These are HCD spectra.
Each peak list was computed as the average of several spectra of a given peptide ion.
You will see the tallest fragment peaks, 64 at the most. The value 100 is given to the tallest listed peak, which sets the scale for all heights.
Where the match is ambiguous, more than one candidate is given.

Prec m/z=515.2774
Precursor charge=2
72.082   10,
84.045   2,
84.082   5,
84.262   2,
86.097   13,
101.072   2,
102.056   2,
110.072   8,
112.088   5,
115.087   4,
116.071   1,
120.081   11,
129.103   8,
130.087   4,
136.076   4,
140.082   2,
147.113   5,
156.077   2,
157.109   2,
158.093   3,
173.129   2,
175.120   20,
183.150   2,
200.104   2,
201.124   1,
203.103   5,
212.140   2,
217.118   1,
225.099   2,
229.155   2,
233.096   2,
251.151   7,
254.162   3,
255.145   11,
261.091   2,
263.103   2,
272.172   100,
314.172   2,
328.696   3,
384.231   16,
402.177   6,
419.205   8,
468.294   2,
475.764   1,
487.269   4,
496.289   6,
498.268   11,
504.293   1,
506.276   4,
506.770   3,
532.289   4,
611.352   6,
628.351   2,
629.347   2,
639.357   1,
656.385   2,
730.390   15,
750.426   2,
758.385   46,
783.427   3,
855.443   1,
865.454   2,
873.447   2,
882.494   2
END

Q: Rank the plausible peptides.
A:
1. FDRLPEPR (high, 99%)

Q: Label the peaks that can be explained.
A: 272.17 = y2, 758.39 = b6, 175.12 = y1, 384.23 = y6^2, 730.39 = a6, 86.10 = immonium L/I, 255.15 = y2-NH3, 120.08 = immonium F, 498.27 = y4, 419.21 = b3, 496.29 = RLPE internal, 402.18 = b3-NH3, 611.35 = y5, 112.09 = immonium R-NH3, 532.29 = b4, 506.28 = precursor-H2O^2, 506.77 = precursor-NH3^2, 158.09 = y1-NH3, 254.16 = y2-H2O, 629.35 = b5, 263.10 = b2, 865.45 = y7-NH3, 84.05 = immonium E-H2O, 157.11 = y1-H2O, 750.43 = y6-NH3, 102.06 = immonium E, 855.44 = b7, 504.29 = a4

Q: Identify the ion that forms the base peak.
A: Peak m/z 272.172 -> y2: the last 2 residues (PR), charge 1+.

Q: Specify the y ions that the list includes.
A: y1, y2, y4, y5 and y6.